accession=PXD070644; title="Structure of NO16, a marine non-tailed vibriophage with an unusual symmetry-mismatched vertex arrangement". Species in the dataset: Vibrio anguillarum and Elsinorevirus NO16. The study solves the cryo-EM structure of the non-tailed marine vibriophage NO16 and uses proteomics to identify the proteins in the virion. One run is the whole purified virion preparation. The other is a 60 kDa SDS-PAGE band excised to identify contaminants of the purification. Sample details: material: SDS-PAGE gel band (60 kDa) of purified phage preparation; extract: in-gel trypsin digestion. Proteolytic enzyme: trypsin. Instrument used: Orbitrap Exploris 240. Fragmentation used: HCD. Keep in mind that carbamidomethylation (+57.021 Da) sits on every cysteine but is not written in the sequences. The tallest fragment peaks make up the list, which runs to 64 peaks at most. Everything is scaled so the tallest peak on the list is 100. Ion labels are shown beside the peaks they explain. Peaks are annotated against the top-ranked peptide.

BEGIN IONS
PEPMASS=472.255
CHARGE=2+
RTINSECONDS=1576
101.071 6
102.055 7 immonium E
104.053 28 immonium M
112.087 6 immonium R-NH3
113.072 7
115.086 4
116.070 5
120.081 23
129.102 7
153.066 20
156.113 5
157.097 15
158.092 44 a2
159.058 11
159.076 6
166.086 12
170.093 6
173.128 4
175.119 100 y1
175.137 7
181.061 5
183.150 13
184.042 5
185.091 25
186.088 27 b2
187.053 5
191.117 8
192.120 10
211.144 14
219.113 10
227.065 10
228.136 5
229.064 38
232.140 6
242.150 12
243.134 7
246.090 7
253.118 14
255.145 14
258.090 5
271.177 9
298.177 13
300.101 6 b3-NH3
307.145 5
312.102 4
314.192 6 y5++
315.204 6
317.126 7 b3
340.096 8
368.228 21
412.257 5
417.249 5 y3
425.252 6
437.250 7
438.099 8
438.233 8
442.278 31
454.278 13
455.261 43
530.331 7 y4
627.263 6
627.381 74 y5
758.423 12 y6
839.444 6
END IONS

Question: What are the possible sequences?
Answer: NAMPLLER, 0.98

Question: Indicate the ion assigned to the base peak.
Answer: m/z 175.119 is y1: the last residue (R), charge 1+.

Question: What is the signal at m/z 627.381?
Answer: You are looking at y5 at m/z 627.381, which corresponds to the last 5 residues (PLLER), charge 1+.

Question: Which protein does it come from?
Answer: NAD-dependent malic enzyme (maeA, A0AAW4AIY9, Vibrio anguillarum), residues 249 to 256 (not unique: other genes encoding it, 1).

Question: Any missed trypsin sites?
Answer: It has none.